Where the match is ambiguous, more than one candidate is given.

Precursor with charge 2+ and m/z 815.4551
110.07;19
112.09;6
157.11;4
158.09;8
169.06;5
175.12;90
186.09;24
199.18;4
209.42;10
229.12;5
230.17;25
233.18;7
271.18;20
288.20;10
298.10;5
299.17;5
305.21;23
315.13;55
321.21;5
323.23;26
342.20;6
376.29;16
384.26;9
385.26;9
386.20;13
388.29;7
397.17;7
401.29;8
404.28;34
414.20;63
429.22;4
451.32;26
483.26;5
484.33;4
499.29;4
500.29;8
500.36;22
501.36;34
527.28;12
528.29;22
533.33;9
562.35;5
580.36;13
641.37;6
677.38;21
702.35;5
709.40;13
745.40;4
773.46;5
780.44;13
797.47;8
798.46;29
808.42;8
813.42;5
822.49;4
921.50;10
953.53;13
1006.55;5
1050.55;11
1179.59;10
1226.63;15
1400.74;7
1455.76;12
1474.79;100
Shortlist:
1) (tmtpro)-VGTDMLEEK(tmtpro), probability 99%
PTMs: a TMTpro tag on the N-terminus and a TMTpro tag on K9 | Formula: C58[13C]14H122N12[15N]4O23S | Theoretical neutral mass: 1628.8941 Da | Precursor mass error: +1.0 ppm | Bond coverage: 7 of 8 | Protein match: Elongation factor 1-beta (EEF1B2, A0A9F2R5J0) | Neutral mass: 1628.896 Da | Order not fixed by the main ion series: G2-T3
Labelled peaks:
404.28: b1
451.32: y1
305.21: cleaved tag
677.38: b4
376.29: a1
1226.63: y8
580.36: y2
709.40: y3
953.53: y5
1050.55: b7
1179.59: b8
921.50: b6
808.42: b5
562.35: b3
822.49: y4

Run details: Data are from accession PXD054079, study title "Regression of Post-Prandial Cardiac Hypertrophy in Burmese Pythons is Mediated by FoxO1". The specimen is from Python bivittatus. Conditions of this sample: material: heart ventricle tissue; mixed: pooled feeding timepoints (TMT multiplex). The proteins underwent trypsin digestion. Measurements were performed with Q Exactive HF-X as the instrument. Charge deconvolution was applied to those fragments whose charge was readable.